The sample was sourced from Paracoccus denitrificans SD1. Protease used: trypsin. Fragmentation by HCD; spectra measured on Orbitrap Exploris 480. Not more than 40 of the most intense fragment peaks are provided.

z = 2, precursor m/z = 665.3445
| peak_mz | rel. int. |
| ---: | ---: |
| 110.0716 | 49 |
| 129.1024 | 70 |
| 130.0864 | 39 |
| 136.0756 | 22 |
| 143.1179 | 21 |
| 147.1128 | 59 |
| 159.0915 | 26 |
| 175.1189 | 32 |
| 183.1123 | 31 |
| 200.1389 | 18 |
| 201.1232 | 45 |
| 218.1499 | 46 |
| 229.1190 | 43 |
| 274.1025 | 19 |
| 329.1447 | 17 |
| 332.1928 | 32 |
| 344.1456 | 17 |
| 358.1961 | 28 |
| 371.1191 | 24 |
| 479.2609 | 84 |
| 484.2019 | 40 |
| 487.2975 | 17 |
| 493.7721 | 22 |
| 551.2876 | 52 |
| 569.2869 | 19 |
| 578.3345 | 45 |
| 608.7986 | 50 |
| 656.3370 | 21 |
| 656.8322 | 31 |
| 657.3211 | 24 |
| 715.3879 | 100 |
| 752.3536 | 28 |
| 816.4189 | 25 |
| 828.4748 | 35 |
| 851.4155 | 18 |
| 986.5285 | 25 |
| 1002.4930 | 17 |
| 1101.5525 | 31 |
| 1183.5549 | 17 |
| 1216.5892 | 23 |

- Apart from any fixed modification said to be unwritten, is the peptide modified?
  No reportable modification.

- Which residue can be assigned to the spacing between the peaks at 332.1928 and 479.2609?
  For a gap of 147.0681, the match is phenylalanine (F), with residue mass 147.0684.

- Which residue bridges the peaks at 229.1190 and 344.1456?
  The gap is 115.0266, which matches aspartate (D), residue mass 115.0269.

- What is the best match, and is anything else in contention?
  LDDGTIHVFNAK (high, 99%)

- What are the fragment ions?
  y6+ at 715.3879; y4+ at 479.2609; y1-H2O+ at 129.1024; y1+ at 147.1128; y10++ at 551.2876; y11++ at 608.7986; Imm-H at 110.0716; y2+ at 218.1499; a2+ at 201.1232; y5+ at 578.3345; b2+ at 229.1190; b5-H2O+ at 484.2019; y1-NH3+ at 130.0864; y7+ at 828.4748; y3+ at 332.1928; precursor-NH3++ at 656.8322; y10+ at 1101.5525; y6++ at 358.1961; b7+ at 752.3536; y9+ at 986.5285; y11+ at 1216.5892; y9++ at 493.7721; precursor-H2O++ at 656.3370; DGT internal at 274.1025; b8+ at 851.4155; y2-H2O+ at 200.1389; b11+ at 1183.5549; b3+ at 344.1456
Probable co-eluting peptide: QEAWEEAGVVGR, 2+, precursor 665.82. Ions: y1+ at 175.1189; b3+ at 329.1447; y5+ at 487.2975; y8+ at 816.4189; y9+ at 1002.4930